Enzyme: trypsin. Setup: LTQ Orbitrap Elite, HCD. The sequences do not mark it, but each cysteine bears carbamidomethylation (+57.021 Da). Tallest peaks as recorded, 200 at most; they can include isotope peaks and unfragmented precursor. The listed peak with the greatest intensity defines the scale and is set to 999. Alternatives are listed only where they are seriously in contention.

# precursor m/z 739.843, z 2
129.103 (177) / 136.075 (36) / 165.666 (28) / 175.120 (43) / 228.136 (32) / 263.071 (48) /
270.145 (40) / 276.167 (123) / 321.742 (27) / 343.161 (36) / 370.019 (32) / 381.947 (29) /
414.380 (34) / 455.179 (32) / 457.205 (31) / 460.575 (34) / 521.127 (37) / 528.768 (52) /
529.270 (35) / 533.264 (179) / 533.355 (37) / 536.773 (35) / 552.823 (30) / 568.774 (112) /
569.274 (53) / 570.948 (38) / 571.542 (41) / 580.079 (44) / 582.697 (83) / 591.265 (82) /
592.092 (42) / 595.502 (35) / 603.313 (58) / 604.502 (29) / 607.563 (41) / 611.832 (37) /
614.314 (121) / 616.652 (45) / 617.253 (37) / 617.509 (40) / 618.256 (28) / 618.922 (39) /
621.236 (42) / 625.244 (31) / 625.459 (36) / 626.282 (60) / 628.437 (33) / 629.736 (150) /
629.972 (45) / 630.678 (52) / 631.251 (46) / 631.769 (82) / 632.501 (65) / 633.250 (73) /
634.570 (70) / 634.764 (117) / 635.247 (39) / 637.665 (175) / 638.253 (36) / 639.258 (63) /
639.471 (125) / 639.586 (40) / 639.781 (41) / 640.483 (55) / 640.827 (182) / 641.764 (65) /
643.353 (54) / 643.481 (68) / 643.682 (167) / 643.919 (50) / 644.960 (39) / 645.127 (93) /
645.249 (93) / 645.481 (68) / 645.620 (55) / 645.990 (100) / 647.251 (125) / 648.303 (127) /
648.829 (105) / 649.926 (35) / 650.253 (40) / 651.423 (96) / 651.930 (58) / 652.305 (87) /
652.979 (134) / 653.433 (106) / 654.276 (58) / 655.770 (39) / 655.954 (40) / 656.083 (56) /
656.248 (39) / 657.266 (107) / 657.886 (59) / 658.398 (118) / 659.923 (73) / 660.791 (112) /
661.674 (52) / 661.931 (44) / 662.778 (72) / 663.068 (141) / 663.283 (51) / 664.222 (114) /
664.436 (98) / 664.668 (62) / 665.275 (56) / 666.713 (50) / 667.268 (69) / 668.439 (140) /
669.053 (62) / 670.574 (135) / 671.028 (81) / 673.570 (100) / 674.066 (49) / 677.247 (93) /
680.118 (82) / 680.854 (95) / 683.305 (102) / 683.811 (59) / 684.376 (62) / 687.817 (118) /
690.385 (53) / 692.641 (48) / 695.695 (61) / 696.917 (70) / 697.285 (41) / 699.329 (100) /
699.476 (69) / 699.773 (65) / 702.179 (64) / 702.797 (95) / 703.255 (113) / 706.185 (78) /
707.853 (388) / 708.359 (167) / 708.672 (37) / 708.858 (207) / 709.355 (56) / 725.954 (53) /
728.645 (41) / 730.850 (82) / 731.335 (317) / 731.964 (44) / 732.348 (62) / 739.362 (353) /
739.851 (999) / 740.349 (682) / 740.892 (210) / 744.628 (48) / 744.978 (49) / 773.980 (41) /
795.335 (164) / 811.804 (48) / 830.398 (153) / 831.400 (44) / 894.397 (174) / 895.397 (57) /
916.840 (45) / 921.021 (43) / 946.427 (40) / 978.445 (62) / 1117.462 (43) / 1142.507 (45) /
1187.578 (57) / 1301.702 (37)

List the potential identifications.
INDNKVM[+15.9949]DGAETR
Confidence: 90%

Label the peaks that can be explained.
175.120: y1; 228.136: b2; 276.167: y2; 343.161: b3; 457.205: b4; 533.264: y5; 536.773: y10-CH4SO++; 568.774: y10++; 569.274: y10++ isotope; 626.282: y11++; 648.303: y6; 683.305: y12++; 683.811: y12++ isotope; 684.376: b6; 707.853: prec-CH4SO++; 708.359: prec-CH4SO++ isotope; 708.858: prec-CH4SO++ 2nd isotope; 709.355: prec-CH4SO++ 3rd isotope; 730.850: prec-H2O++; 731.335: prec-NH3++; 739.851: prec++; 740.349: prec++ isotope; 795.335: y7; 830.398: y8-CH4SO; 831.400: y8-CH4SO isotope; 894.397: y8; 895.397: y8 isotope; 946.427: b8